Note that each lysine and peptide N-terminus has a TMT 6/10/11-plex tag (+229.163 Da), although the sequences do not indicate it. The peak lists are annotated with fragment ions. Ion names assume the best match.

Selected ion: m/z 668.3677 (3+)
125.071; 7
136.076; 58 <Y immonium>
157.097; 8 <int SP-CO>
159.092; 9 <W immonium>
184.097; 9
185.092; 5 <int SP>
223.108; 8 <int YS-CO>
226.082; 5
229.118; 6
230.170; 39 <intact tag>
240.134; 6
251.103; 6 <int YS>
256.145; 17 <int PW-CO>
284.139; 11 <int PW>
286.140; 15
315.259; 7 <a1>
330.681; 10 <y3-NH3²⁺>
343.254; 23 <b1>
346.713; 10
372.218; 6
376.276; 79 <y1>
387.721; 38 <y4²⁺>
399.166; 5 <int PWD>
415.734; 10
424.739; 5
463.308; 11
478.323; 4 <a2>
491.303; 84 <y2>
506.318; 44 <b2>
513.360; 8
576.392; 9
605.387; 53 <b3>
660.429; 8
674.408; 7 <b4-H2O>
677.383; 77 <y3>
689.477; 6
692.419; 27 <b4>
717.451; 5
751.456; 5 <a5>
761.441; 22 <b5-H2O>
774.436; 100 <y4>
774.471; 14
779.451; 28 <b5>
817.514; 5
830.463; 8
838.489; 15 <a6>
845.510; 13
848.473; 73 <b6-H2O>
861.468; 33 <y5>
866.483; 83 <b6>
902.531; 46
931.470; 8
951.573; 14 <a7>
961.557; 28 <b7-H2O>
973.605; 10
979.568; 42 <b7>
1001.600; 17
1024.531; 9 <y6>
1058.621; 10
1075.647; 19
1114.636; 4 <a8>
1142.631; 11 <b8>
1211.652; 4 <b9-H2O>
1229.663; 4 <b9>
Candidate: LYVSSSLYSPWDK - confident
PTMs: only the fixed ones
Formula: C89[13C]8H145N17[15N]2O26
Calculated monoisotopic mass: 2002.0817 Da
Explained intensity: 80%
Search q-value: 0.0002
Measured neutral mass: 2002.081 Da
Order not shown by the fragments: none

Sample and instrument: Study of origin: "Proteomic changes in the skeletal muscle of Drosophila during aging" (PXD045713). The biological material was derived from Drosophila melanogaster. Conditions of this sample: run type: fraction series; strain: w1118; material: thorax (skeletal muscle), male; mixed conditions: age 1 week and 8 weeks; fraction: 14. Digestion: trypsin. The peptide ions were fragmented by HCD; the mass spectrometer was Orbitrap Fusion.